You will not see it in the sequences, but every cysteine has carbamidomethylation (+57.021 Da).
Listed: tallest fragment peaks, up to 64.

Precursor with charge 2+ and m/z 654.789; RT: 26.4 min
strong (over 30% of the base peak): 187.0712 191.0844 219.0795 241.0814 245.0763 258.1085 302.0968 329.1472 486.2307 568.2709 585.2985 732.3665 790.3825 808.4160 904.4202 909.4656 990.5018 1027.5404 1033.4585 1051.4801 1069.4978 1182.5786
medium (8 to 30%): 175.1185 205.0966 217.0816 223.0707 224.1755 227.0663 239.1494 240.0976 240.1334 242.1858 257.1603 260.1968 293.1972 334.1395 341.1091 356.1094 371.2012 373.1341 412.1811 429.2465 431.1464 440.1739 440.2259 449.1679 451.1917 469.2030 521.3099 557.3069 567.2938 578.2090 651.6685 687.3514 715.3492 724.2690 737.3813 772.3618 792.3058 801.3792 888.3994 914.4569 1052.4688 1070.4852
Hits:
1) KQNDVFGEDEQ | 0.99
Modifications: none
Formula: C54H81N15O23
Share of listed intensity explained: 31%
Cleavages seen: 6 of 10
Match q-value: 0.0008
Neutral mass: 1307.563 Da
Matched peaks: 257.1603 = b2, 371.2012 = b3, 486.2307 = b4, 585.2985 = b5, 732.3665 = b6, 1033.4585 = b9, 258.1085 = y2-H2O, 373.1341 = y3-H2O, 239.1494 = b2-H2O, 240.1334 = b2-NH3, 469.2030 = b4-NH3, 567.2938 = b5-H2O, 568.2709 = b5-NH3, 772.3618 = b7-NH3, 557.3069 = a5, 302.0968 = int GED, 329.1472 = int NDV, 334.1395 = int FGE, 449.1679 = int FGED

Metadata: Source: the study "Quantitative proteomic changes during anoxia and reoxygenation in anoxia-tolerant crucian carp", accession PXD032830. Conditions of this sample: organism: Carassius carassius. Proteins were proteolysed with trypsin. The instrument used was Q Exactive.